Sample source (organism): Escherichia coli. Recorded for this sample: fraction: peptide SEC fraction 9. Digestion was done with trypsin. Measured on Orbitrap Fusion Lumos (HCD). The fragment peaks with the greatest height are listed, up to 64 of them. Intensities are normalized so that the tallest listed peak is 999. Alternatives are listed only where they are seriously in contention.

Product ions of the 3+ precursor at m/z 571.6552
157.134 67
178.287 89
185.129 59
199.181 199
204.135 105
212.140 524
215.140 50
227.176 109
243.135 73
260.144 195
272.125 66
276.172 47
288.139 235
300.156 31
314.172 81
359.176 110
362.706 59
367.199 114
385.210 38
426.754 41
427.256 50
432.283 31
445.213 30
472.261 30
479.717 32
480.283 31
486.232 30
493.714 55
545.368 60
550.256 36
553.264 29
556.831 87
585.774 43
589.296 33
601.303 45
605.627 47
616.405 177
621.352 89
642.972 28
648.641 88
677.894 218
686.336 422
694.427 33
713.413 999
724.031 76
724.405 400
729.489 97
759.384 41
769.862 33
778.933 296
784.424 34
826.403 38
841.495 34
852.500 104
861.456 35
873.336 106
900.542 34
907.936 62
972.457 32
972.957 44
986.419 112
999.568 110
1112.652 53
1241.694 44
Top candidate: K(fo)MALELFKPFIYGK 90%
Modifications: formylation on K1; Chemical formula: C84H129N17O19S; Monoisotopic mass: 1711.9371 Da; Neutral mass: 1711.944 Da; Order not shown by the fragments: P9-F10, G13-K14
Identified fragments:
157.134,internal AL-CO
185.129,internal AL
204.135,y2
215.140,internal LE-CO
243.135,internal LE
260.144,a2
276.172,internal FK
288.139,b2
314.172,internal ALE
359.176,b3
362.706,y6 2+
367.199,y3
426.754,y7 2+
427.256,internal ALEL
445.213,internal MALE
472.261,b4
480.283,y4
556.831,y9 2+
601.303,b5
621.352,y10 2+
677.894,y11 2+
713.413,y12 2+
724.405,y6
778.933,y13 2+
852.500,y7
861.456,b7
999.568,y8
1112.652,y9
1241.694,y10